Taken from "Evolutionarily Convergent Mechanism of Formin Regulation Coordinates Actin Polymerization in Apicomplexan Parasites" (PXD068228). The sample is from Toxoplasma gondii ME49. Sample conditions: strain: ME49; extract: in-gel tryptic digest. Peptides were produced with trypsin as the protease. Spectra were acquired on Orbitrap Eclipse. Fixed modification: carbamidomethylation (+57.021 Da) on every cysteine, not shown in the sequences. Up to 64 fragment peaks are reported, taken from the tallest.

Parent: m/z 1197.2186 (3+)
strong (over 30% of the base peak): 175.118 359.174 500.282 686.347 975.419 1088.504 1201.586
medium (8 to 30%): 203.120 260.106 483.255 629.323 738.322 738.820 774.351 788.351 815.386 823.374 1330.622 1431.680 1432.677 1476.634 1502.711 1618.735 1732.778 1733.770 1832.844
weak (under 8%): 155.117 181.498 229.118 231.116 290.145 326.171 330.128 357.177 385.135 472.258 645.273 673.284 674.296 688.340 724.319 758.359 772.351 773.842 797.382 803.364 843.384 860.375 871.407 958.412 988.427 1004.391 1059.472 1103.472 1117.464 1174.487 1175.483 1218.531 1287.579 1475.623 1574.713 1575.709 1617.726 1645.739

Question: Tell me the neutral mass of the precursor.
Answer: It comes to 3588.634 Da, via (m/z − 1.00728) × 3.

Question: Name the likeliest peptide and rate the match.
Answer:
1) VMQIDTDGKDDQEVALVDDATELICEGEPLDR 99%

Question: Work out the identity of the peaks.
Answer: 175.118: y1, 203.120: a2, 229.118: int ID, 231.116: b2, 260.106: int MQ, 290.145: y2, 326.171: int PLD, 330.128: int VDD, 357.177: int QID, 359.174: b3, 472.258: b4, 483.255: y4-NH3, 500.282: y4, 629.323: y5, 686.347: y6, 688.340: b6, 738.322: b13++, 738.820: b13++ isotope, 797.382: y7-H2O, 803.364: b7, 815.386: y7, 823.374: b15++, 860.375: b8, 871.407: b16-NH3++, 975.419: y8, 1088.504: y9, 1201.586: y10, 1218.531: b11, 1330.622: y11, 1431.680: y12, 1432.677: y12 isotope, 1475.623: b13, 1476.634: b13 isotope, 1502.711: y13, 1574.713: b14, 1575.709: b14 isotope, 1617.726: y14, 1618.735: y14 isotope, 1645.739: b15, 1732.778: y15, 1733.770: y15 isotope